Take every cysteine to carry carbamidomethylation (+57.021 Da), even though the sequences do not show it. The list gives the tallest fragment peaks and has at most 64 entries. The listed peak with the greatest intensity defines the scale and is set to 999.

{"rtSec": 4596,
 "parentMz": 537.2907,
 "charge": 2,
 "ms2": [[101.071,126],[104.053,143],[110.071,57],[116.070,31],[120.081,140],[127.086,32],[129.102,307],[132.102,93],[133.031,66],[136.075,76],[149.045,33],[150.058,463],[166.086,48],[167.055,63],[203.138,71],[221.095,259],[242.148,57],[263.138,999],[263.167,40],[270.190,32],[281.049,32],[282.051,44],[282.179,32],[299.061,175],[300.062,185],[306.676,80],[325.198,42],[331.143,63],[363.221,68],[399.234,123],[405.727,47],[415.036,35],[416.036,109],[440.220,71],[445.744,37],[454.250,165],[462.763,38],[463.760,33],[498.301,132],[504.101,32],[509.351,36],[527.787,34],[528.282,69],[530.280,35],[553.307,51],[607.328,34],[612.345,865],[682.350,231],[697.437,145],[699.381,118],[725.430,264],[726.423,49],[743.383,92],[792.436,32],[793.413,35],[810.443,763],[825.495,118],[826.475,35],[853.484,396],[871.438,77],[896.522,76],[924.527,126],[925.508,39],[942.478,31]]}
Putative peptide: RLEVNLQAM (prob. 90%)
Molecular formula: C45H80N14O14S; Calculated monoisotopic mass: 1072.5699 Da; Mass error: -2.9 ppm; Bonds covered: 7 of 8; Order taken from the database: R1-L2
Annotated peaks: 101.07: imm Q, 104.05: imm M, 150.06: y1, 221.10: y2, 270.19: b2, 306.68: b5++, 331.14: y3-H2O, 363.22: b6++, 399.23: b3, 454.25: b8-NH3++, 462.76: b8++, 498.30: b4, 528.28: parent-H2O++, 612.35: b5, 697.44: a6, 725.43: b6, 825.50: a7, 853.48: b7, 924.53: b8

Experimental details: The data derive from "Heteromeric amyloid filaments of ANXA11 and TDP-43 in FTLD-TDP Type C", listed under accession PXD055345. Origin (species): Homo sapiens. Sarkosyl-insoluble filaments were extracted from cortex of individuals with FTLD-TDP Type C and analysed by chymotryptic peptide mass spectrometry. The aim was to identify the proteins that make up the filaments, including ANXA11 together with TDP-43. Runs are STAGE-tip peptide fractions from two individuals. Recorded for this sample: material: prefrontal cortex, sarkosyl-insoluble filament extract; clinical group: FTLD-TDP type C; extract: sarkosyl-insoluble, chymotrypsin digest; fraction: 5. For digestion, chymotrypsin was used. How were the spectra acquired? On Q Exactive Plus, using HCD.